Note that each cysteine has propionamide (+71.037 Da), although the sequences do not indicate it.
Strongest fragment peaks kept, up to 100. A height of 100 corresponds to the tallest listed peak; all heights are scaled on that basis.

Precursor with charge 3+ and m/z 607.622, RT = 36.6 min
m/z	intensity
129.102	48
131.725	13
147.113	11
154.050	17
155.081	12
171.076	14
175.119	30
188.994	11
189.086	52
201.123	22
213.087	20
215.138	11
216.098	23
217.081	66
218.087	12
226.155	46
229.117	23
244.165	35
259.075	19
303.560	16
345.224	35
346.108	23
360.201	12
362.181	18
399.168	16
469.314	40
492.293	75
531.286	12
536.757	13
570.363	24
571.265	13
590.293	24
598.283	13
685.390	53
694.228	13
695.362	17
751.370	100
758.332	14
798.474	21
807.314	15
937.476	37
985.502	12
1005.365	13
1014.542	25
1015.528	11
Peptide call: SESQM[Oxidation]DITDIN[Deamidated]TPKPK
Confidence: 99%
PTMs: oxidation on M5 and deamidation on N11
Theoretical neutral mass: 1819.8510 Da
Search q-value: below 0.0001
Protein match: Neprilysin (MME, E1BPL8)
Protein's organism: Bos taurus
Observed mass: 1819.844 Da
Order taken from the database: S1-E2, S3-Q4, M5-D6, T8-D9, P13-K14
Ion assignments: 147.113 [y1] | 244.165 [y2] | 469.314 [y4] | 570.363 [y5] | 685.390 [y6] | 798.474 [y7] | 1014.542 [y9] | 695.362 [y12^2+] | 217.081 [b2] | 694.228 [b6] | 807.314 [b7] | 129.102 [y1-H2O] | 226.155 [y2-H2O] | 189.086 [a2]

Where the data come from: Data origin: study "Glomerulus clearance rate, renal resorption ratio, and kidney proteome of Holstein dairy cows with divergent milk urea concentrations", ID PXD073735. The biological source of the sample is Bos taurus. Sample details: strain: German Holstein; material: kidney cortex and medulla; medium: total mixed ration, 15% crude protein. Digestion: trypsin. The data come from Q Exactive HF.